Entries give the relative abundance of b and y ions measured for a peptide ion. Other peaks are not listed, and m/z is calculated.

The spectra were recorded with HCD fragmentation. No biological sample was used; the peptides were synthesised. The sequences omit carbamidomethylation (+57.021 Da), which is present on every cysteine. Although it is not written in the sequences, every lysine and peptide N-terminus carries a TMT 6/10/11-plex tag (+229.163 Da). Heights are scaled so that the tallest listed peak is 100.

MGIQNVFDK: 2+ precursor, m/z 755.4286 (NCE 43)
376.276	100 "y1"
418.232	76 "b2"
773.418	45 "b5"
361.211	40 "b1"
531.316	37 "b3"
659.375	30 "b4"
638.371	29 "y3"
491.303	20 "y2"
872.486	12 "b6"
851.482	10 "y5"
1134.582	10 "b8"
737.440	8 "y4"
979.541	7 "y6"
1149.646	5 "y8"
1019.555	4 "b7"

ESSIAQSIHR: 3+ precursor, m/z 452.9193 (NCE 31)
533.277	100 "b3"
175.119	78 "y1"
646.361	63 "b4"
512.294	55 "y4"
640.353	45 "y5"
711.390	35 "y6"
717.398	32 "b5"
312.178	20 "y2"
446.245	14 "b2"
425.262	11 "y3"
359.213	9 "b1"
845.457	6 "b6"

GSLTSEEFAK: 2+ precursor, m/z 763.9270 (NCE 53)
374.224	100 "b2"
287.192	65 "b1"
487.308	48 "b3"
588.355	30 "b4"
376.276	28 "y1"
804.430	25 "b6"
675.387	18 "b5"
447.313	17 "y2"
594.381	8 "y3"
933.473	7 "b7"

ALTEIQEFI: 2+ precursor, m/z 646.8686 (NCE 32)
644.382	100 "b4"
757.466	57 "b5"
1014.567	41 "b7"
885.524	31 "b6"
279.170	30 "y2"
132.102	10 "y1"
515.339	9 "b3"
414.291	7 "b2"
301.207	3 "b1"
1161.635	2 "b8"
408.213	1 "y3"

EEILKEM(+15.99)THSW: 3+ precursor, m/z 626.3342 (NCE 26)
724.907	100 "b8^2+"
793.437	98 "b9^2+"
292.129	90 "y2"
674.383	61 "b7^2+"
600.866	55 "b6^2+"
536.344	35 "b5^2+"
429.188	24 "y3"
205.097	22 "y1"
530.236	10 "y4"
677.271	8 "y5"
714.424	8 "b4"
836.953	8 "b10^2+"
488.255	6 "b2"
759.895	6 "y10^2+"
359.213	4 "b1"

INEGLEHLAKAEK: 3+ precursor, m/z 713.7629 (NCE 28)
692.422	100 "y8^2+"
627.900	46 "y7^2+"
899.017	35 "y12^2+"
777.474	29 "y10^2+"
782.467	28 "b10^2+"
376.276	25 "y1"
343.254	23 "b1"
511.777	22 "b7^2+"
559.371	22 "y6^2+"
882.506	21 "b12^2+"
502.829	20 "y5^2+"
576.355	19 "y3"
885.488	18 "b6"
586.340	16 "b3"
568.319	13 "b8^2+"
505.318	12 "y2"
467.310	9 "y4^2+"
817.985	9 "b11^2+"
841.996	9 "y11^2+"
1004.650	9 "y5"
603.838	8 "b9^2+"
933.613	7 "y4"
457.297	6 "b2"
643.361	6 "b4"
1022.547	6 "b7"

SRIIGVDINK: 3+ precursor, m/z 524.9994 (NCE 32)
485.798	100 "b7^2+"
603.403	32 "y3"
490.319	25 "y2"
376.276	9 "y1"
718.430	8 "y4"
542.340	6 "b8^2+"
237.155	4 "b2^2+"
428.284	4 "b6^2+"
599.361	4 "b9^2+"
378.750	3 "b5^2+"
473.303	3 "b2"
970.588	3 "b7"
350.239	2 "b4^2+"
874.520	2 "y6"
293.697	1 "b3^2+"
302.205	1 "y3^2+"
550.847	1 "y8^2+"
586.387	1 "b3"
855.561	1 "b6"